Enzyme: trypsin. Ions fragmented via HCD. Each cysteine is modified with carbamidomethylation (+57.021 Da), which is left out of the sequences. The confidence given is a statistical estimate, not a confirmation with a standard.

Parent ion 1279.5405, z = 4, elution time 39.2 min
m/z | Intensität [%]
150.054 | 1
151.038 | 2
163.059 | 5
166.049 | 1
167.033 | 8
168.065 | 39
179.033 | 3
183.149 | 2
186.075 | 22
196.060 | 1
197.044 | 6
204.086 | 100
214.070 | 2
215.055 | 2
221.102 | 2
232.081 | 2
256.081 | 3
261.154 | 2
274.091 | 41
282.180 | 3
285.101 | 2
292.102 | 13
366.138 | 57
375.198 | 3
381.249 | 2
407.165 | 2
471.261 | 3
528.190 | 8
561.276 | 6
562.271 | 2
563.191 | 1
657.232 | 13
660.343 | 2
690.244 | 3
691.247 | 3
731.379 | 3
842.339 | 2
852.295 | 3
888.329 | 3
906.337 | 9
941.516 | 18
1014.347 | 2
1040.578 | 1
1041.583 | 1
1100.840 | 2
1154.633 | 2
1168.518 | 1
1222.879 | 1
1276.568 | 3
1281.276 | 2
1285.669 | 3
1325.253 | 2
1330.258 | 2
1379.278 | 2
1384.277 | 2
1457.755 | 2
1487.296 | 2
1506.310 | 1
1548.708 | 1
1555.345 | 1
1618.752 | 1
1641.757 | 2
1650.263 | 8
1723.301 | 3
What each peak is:
m/z 261.154: y3
m/z 375.198: y4
m/z 561.276: y5
m/z 660.343: y6
m/z 731.379: y7
m/z 941.516: y9
m/z 471.261: y9++
m/z 1040.578: y10
m/z 1154.633: y11
m/z 1285.669: y12
m/z 1457.755: y14
m/z 285.101: b2
m/z 563.191: b4
m/z 691.247: b5
m/z 906.337: b7
m/z 221.102: b2-CH4SO
m/z 842.339: b7-CH4SO
m/z 888.329: b7-H2O
m/z 168.065: HexNAc-2H2O
m/z 186.075: HexNAc-H2O
m/z 204.086: HexNAc
m/z 274.091: NeuAc-H2O
m/z 292.102: NeuAc
m/z 366.138: HexHexNAc
m/z 528.190: Hex2HexNAc
m/z 657.232: HexHexNAcNeuAc
m/z 1330.258: Y5+++
m/z 1548.708: Y0++
m/z 1650.263: Y1++
m/z 282.180: internal PIA
m/z 381.249: internal VPIA
m/z 1041.583: y10 M+1
Assignment: M(ox)HYDQSQPPYYN(HexNAc3Hex6Fuc1NeuAc1)VTAMNVPIAVWNGGK
ID confidence: 90%
Mods: oxidation on M1 and an N-glycan of composition HexNAc3Hex6Fuc1NeuAc1 on N12; Elemental formula: C216H328N40O98S2; Error: -0.5 ppm; Matched intensity: 83%; Bonds covered: 14 of 26